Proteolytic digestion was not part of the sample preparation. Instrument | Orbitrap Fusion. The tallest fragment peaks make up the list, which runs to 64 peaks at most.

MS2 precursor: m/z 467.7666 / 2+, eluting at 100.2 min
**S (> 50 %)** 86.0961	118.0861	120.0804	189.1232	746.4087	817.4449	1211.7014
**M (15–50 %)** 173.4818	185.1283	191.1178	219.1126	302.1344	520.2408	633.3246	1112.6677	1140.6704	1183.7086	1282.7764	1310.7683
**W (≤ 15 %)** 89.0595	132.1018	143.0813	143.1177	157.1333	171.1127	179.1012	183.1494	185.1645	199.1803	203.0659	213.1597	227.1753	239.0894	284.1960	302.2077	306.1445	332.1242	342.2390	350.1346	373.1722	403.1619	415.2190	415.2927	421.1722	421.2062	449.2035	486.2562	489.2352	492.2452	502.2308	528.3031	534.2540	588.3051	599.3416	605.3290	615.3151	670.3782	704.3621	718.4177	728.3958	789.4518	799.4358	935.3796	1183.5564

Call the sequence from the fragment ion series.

With a charge of 2+, the precursor at m/z 467.7666 amounts to 933.519 Da as a neutral molecule.

With water plus a proton (19.018) as the starting point, the y ladder from the C-terminus reads:
y1 118.0861: +99.0683 = V
y2 189.1232: +71.0371 = A
y3 302.2077: +113.0845 = L/I
y4 415.2927: +113.0850 = L/I
Delta mass, final y ion to intact peptide (MH+): 519.23 = a gap that this step does not resolve

For the b series, read from the N-terminus and start from a proton (1.007):
b2 219.1126: +218.1053 = perhaps A + F (order unknown)
b3 306.1445: +87.0319 = S
b4 421.1722: +115.0277 = D
b5 520.2408: +99.0686 = V
b6 633.3246: +113.0838 = L/I
b7 746.4087: +113.0841 = L/I
b8 817.4449: +71.0362 = A
Mass difference, last b ion to MH+ minus H2O: 99.07 = V

Reading, N- to C-terminus: <gap 218.1053>SDVLLAV (unresolved stretches are given as masses). Mass does not tell L from I, so L stands for either.

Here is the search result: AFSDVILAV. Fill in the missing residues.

AF weighs 218.106, for the gap of 218.1053.
Peptide mass: 933.517 Da (calculated).

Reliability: 99%
What each peak is: 86.0961 (immonium L/I) | 118.0861 (y1) | 120.0804 (immonium F) | 157.1333 (LA-CO internal) | 171.1127 (y2-H2O) | 185.1283 (LA internal) | 185.1645 (VI-CO internal) | 189.1232 (y2) | 191.1178 (a2) | 199.1803 (IL-CO internal) | 203.0659 (SD internal) | 213.1597 (VI internal) | 219.1126 (b2) | 227.1753 (IL internal) | 284.1960 (y3-H2O) | 302.1344 (SDV internal) | 302.2077 (y3) | 306.1445 (b3) | 332.1242 (FSD-H2O internal) | 350.1346 (FSD internal) | 403.1619 (b4-H2O) | 415.2190 (SDVI internal) | 415.2927 (y4) | 421.1722 (b4) | 449.2035 (FSDV internal) | 492.2452 (a5) | 502.2308 (b5-H2O) | 520.2408 (b5) | 605.3290 (a6) | 615.3151 (b6-H2O) | 633.3246 (b6) | 718.4177 (a7) | 728.3958 (b7-H2O) | 746.4087 (b7) | 789.4518 (a8) | 799.4358 (b8-H2O) | 817.4449 (b8)